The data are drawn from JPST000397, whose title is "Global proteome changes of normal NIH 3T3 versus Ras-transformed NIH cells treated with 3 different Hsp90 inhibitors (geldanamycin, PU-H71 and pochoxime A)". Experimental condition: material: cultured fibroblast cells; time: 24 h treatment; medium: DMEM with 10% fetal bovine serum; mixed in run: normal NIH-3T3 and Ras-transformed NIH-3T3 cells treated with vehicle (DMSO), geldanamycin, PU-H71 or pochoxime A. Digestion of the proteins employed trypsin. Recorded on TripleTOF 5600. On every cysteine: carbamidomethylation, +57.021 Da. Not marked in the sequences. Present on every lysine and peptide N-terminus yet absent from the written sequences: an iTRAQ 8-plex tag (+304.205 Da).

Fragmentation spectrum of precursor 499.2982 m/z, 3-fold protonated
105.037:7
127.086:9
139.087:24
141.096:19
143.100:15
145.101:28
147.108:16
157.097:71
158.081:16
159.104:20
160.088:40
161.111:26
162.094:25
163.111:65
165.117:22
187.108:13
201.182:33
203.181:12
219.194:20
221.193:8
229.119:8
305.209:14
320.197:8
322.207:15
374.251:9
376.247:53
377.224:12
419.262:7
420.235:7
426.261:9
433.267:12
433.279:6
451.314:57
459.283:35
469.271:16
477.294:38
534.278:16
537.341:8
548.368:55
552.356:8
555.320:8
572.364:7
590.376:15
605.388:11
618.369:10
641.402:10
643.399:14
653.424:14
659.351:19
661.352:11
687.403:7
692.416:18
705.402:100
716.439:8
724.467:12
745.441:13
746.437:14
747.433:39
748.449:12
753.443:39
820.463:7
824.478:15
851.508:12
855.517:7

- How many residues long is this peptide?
  The peptide is 9 residues long.

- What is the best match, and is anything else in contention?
  ATIDVSGPK - 99%

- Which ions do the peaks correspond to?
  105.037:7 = n/a
127.086:9 = n/a
139.087:24 = n/a
141.096:19 = n/a
143.100:15 = n/a
145.101:28 = n/a
147.108:16 = n/a
157.097:71 = n/a
158.081:16 = n/a
159.104:20 = n/a
160.088:40 = n/a
161.111:26 = n/a
162.094:25 = n/a
163.111:65 = n/a
165.117:22 = n/a
187.108:13 = n/a
201.182:33 = n/a
203.181:12 = n/a
219.194:20 = n/a
221.193:8 = n/a
229.119:8 = n/a
305.209:14 = whole tag
320.197:8 = n/a
322.207:15 = n/a
374.251:9 = n/a
376.247:53 = b1
377.224:12 = n/a
419.262:7 = n/a
420.235:7 = n/a
426.261:9 = n/a
433.267:12 = n/a
433.279:6 = n/a
451.314:57 = y1
459.283:35 = b2-H2O
469.271:16 = n/a
477.294:38 = b2
534.278:16 = n/a
537.341:8 = n/a
548.368:55 = y2
552.356:8 = n/a
555.320:8 = n/a
572.364:7 = b3-H2O
590.376:15 = b3
605.388:11 = y3
618.369:10 = n/a
641.402:10 = n/a
643.399:14 = n/a
653.424:14 = n/a
659.351:19 = n/a
661.352:11 = n/a
687.403:7 = n/a
692.416:18 = y4
705.402:100 = b4
716.439:8 = n/a
724.467:12 = n/a
745.441:13 = n/a
746.437:14 = n/a
747.433:39 = n/a
748.449:12 = precursor++
753.443:39 = n/a
820.463:7 = n/a
824.478:15 = n/a
851.508:12 = n/a
855.517:7 = n/a

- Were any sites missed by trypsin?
  Count: 0.

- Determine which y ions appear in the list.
  y1, y2, y3 and y4.